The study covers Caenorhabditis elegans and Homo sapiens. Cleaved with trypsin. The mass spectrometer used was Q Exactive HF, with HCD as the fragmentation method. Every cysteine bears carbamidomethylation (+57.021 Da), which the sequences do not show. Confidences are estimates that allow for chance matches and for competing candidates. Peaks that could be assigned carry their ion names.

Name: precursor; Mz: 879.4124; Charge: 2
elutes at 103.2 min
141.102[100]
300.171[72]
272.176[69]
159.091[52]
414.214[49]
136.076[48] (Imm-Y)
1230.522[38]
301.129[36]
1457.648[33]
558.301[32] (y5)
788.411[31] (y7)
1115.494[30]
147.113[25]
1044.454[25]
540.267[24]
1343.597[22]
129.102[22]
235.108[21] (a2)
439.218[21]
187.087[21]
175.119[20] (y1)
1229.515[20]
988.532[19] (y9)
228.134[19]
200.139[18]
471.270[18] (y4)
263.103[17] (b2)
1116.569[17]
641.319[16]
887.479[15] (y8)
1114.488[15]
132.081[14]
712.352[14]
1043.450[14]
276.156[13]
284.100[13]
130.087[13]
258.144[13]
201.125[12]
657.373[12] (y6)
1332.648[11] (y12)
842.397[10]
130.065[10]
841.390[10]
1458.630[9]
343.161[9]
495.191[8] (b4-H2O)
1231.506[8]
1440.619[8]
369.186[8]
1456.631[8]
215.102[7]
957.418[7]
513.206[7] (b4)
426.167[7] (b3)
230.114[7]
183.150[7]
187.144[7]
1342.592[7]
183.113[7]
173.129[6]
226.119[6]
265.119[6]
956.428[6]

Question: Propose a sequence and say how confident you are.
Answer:
1) DFYSEQTVMVSPAQR (prob. 99%)
Probable second peptide in the scan: IWNLDASDEATTYEK/2 at m/z 878.41, with y1 147.113, y2 276.156, b2 300.171, b3 414.214, y3 439.218, y4 540.267, y5 641.319, y6 712.352, y8 956.428, y9 1043.450, y10 1114.488, y11 1229.515